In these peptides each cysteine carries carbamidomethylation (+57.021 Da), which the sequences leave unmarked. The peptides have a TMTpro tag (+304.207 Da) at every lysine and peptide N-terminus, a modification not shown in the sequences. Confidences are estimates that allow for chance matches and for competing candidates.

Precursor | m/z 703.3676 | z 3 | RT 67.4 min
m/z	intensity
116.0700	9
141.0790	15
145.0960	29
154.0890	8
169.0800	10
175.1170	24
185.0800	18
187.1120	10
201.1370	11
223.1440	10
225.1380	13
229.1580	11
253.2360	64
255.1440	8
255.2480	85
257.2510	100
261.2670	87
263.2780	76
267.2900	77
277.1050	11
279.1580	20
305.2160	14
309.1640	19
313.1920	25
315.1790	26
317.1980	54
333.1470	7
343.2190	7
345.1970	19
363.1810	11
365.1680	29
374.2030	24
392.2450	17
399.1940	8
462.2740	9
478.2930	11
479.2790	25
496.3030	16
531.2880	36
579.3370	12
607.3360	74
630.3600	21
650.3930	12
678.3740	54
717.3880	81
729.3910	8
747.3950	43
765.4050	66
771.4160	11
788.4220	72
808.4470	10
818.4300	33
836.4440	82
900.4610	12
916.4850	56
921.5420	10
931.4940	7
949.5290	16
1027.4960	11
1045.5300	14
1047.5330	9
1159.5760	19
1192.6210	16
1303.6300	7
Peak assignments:
175.1170  y1
255.1440  y2-17
305.2160  intact tag
392.2450  b1
479.2790  b2
531.2880  y5
579.3370  a3
607.3360  b3
630.3600  y6
678.3740  b4
717.3880  y7
747.3950  b5-18
765.4050  b5
788.4220  y8
808.4470  a6
818.4300  b6-18
836.4440  b6
916.4850  y9
949.5290  b7
1045.5300  y10
1159.5760  y11
1192.6210  b9
Leading candidate: SSQASALNEQASVTASPR
Estimated confidence: very strong, 99%
Modifications: only the fixed ones
Monoisotopic mass: 2107.0830 Da
Explained intensity: 44%
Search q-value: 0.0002
Precursor neutral mass: 2107.081 Da

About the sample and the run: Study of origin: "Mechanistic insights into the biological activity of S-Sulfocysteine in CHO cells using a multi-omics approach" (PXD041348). Species of origin: Cricetulus griseus. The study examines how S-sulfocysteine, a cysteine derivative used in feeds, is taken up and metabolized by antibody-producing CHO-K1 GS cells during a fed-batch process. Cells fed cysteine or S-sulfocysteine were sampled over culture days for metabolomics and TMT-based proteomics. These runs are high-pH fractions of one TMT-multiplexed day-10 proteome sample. Sample details: run type: fraction series; strain: CHO-K1 GS; material: cells; extract: tryptic peptides, high pH reversed-phase fraction; fraction: fraction 2. Proteins were digested with trypsin. MS/MS acquired on timsTOF Pro.